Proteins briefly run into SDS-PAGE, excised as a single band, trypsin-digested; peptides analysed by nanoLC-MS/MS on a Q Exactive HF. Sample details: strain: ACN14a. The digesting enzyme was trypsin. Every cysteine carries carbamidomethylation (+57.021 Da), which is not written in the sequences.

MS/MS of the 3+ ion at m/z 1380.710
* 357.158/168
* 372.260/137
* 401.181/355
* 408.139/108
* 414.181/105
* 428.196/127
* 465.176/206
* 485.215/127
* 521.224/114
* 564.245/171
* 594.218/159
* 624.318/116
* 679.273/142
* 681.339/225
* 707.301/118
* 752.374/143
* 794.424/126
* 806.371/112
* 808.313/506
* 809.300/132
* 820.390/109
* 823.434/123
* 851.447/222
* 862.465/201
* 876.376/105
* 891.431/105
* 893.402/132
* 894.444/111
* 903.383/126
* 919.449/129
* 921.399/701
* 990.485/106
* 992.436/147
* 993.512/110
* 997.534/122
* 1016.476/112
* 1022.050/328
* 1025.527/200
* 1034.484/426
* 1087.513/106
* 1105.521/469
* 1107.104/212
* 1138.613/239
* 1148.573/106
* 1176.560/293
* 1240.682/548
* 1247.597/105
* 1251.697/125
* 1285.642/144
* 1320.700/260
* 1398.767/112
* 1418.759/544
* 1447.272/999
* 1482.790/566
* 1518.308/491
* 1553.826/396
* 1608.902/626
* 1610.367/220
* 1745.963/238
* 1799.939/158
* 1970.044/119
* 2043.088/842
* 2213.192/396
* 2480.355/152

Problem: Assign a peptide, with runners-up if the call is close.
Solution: DVWYDELLAAAGPVCPAVGLPAEHPLFILYSSGSTAKPK
Confidence: 0.99

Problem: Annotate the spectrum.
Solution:
1447.272	y28 2+
2043.088	y19
921.399	b7
1608.902	y15
1482.790	y29 2+
1240.682	y24 2+
1418.759	y27 2+
808.313	b6
1518.308	y30 2+
1105.521	b9
1034.484	b8
1553.826	y31 2+
2213.192	y21
401.181	b3
1022.050	y19 2+
1176.560	b10
1320.700	y25 2+
1138.613	y11
1745.963	y16
1610.367	y32 2+
1107.104	y21 2+
465.176	int. WYD
862.465	y9
1025.527	y10
564.245	b4
357.158	int. PVC
594.218	int. WYDE
2480.355	y24
679.273	b5
372.260	y3
893.402	a7
428.196	int. VCPA
903.383	b7-H2O
1251.697	y12
624.318	int. PVCPAV
521.224	int. YDEL
1016.476	b8-H2O
1398.767	y13
408.139	int. YDE
1087.513	b9-H2O
1247.597	b11
414.181	int. GPVC

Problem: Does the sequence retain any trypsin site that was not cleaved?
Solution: Missed cleavages: none.

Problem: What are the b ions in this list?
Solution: b3, b4, b5, b6, b7, b8, b9, b10 and b11.